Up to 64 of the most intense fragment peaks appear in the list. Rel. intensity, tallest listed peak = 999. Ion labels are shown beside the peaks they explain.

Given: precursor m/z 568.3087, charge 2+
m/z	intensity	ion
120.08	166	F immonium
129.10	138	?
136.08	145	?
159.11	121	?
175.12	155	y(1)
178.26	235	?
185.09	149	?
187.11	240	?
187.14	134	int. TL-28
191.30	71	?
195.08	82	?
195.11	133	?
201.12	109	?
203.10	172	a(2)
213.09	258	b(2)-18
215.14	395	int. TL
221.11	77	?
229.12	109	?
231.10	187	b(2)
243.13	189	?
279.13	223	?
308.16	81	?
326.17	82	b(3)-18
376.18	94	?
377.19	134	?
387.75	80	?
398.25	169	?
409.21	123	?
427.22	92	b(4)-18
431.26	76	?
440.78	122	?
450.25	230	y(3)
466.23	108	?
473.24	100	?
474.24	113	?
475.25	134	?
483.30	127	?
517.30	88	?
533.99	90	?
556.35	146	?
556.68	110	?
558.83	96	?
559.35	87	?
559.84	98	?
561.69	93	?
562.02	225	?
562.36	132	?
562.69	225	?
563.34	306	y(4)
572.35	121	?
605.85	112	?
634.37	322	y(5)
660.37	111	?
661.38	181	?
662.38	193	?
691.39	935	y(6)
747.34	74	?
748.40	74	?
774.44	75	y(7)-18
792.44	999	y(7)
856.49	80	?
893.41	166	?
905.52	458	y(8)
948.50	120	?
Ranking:
#1 ETLTGALFQR: very high, 99%
PTMs: none | Monoisotopic mass: 1134.6033 Da | Precursor mass error: -0.4 ppm | Intensity explained: 45% | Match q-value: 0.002 | Protein's organism: Homo sapiens | Measured neutral mass: 1134.603 Da

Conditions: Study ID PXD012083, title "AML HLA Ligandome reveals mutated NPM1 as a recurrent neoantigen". Source organism: Homo sapiens. Sample conditions: clinical group: acute myeloid leukemia; extract: HLA-bound peptides (immunoprecipitation). The peptides were not produced by a protease digestion step. Fragmented by HCD.